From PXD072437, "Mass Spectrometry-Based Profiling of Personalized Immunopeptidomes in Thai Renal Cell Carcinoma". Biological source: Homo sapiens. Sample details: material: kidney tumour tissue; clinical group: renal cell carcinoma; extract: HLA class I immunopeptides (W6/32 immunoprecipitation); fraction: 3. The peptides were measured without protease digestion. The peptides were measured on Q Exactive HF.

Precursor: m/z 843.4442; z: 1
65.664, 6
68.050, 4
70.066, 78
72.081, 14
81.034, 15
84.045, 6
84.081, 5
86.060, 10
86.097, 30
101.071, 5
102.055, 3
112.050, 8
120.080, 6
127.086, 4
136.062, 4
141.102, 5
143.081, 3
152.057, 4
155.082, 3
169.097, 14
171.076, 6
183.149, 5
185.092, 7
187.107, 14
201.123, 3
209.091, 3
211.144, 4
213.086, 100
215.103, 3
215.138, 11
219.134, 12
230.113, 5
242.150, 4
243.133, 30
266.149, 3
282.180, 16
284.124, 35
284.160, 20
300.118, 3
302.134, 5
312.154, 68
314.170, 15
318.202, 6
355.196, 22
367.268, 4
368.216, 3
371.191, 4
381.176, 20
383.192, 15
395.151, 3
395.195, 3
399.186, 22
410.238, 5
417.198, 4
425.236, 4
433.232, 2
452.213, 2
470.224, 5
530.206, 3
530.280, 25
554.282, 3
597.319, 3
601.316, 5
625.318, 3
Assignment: IEAPDVSL
Confidence: 0.99
Formula: C37H62N8O14; Theoretical neutral mass: 842.4385 Da; Error: -1.9 ppm; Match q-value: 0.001; Protein's organism: Homo sapiens; Neutral mass: 842.437 Da
Fragment ions: [(219.13, "y2"), (318.20, "y3"), (433.23, "y4"), (530.28, "y5"), (601.32, "y6"), (243.13, "b2"), (314.17, "b3"), (625.32, "b6"), (201.12, "y2-H2O"), (215.14, "a2"), (597.32, "a6"), (284.12, "internal APD"), (302.13, "internal DVS"), (312.15, "internal PDV"), (383.19, "internal APDV"), (399.19, "internal PDVS"), (70.07, "P immonium"), (72.08, "V immonium"), (84.05, "E-H2O immonium"), (86.10, "L/I immonium"), (102.06, "E immonium")]